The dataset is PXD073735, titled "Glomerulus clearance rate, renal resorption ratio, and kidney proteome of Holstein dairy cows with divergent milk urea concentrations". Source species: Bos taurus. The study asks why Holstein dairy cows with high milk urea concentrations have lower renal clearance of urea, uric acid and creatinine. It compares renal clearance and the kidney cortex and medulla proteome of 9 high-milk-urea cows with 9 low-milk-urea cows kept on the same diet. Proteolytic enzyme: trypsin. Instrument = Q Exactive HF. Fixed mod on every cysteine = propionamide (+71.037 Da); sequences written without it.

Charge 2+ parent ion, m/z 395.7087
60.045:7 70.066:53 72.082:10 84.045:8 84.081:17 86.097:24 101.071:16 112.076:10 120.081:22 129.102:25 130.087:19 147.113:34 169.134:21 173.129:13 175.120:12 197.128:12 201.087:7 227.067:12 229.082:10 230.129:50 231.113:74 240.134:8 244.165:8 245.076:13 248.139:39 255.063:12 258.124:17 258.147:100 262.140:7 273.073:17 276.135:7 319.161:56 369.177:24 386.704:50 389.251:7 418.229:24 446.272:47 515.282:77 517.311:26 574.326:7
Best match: QFPVGDK, secure, 99%
Mods: none | Formula: C36H55N9O11 | Theoretical neutral mass: 789.4021 Da | Intensity explained: 64% | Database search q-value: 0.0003 | Organism: Bos taurus | Measured neutral mass: 789.403 Da | Order not fixed by the main ion series: Q1-F2
What each peak is: 70.066 -> imm(P) | 72.082 -> imm(V) | 84.045 -> imm(Q-NH3) | 84.081 -> imm(K-NH3) | 101.071 -> a1 | 120.081 -> imm(F) | 129.102 -> y1-H2O | 130.087 -> y1-NH3 | 147.113 -> y1 | 169.134 -> int. PV-CO | 197.128 -> int. PV | 248.139 -> a2 | 258.124 -> b2-H2O | 258.147 -> y5^2 | 262.140 -> y2 | 276.135 -> b2 | 319.161 -> y3 | 369.177 -> int. PVGD | 386.704 -> p-H2O^2 | 418.229 -> y4 | 515.282 -> y5